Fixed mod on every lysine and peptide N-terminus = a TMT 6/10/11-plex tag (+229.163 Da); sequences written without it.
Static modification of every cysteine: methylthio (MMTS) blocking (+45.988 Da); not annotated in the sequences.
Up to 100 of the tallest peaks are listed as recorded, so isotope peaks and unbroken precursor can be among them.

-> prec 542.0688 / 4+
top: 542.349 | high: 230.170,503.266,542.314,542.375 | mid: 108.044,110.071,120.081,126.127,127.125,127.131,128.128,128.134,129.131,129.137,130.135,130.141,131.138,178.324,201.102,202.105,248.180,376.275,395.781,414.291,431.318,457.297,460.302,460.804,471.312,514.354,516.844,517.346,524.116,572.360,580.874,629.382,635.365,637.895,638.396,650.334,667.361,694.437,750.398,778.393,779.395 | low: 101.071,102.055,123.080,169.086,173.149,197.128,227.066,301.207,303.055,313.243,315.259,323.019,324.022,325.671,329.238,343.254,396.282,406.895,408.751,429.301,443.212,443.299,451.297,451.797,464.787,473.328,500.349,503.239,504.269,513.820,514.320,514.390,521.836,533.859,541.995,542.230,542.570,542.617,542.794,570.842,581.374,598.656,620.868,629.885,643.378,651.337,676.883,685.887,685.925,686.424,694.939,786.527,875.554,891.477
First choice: GTDFQLNQLEGKK, confident
Modified residues: only the fixed ones
Elemental formula: C88[13C]12H164N21[15N]3O28
Calculated monoisotopic mass: 2164.2461 Da
Matched intensity: 50%
Backbone bonds with an ion: 9 of 12
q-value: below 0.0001
Neutral mass: 2164.246 Da
Order not fixed by the main ion series: G1-D3, G11-K12
Identified fragments: 376.275: y1, 395.781: y3^2+, 460.302: y4^2+, 516.844: y5^2+, 580.874: y6^2+, 637.895: y7^2+, 694.437: y8^2+, 503.266: b3, 650.334: b4, 778.393: b5, 891.477: b6, 451.297: y4-H2O^2+, 572.360: y6-NH3^2+, 629.382: y7-NH3^2+, 685.925: y8-NH3^2+, 750.398: a5, 101.071: imm. Q, 102.055: imm. E, 120.081: imm. F, 230.170: tag ion, 126.127: reporter ion, 127.125: reporter ion, 127.131: reporter ion, 128.128: reporter ion, 128.134: reporter ion, 129.131: reporter ion, 129.137: reporter ion, 130.135: reporter ion, 130.141: reporter ion, 131.138: reporter ion, 396.282: y3^2+ isotope, 451.797: y4-H2O^2+ isotope, 460.804: y4^2+ isotope, 504.269: b3 isotope, 517.346: y5^2+ isotope, 581.374: y6^2+ isotope, 629.885: y7-NH3^2+ isotope, 638.396: y7^2+ isotope, 651.337: b4 isotope, 686.424: y8-NH3^2+ isotope, 694.939: y8^2+ isotope, 779.395: b5 isotope

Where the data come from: This sample is of Mus musculus origin. Conditions of this sample: strain: C57BL/6J; material: quadriceps muscle; extract: TiO2 phosphopeptide enrichment (acetyl-lysine flow-through); sex: female; mixed groups: young, aged, aged + Corylin, pooled reference. Digestion of the proteins employed trypsin. For these measurements the instrument was Orbitrap Fusion Lumos.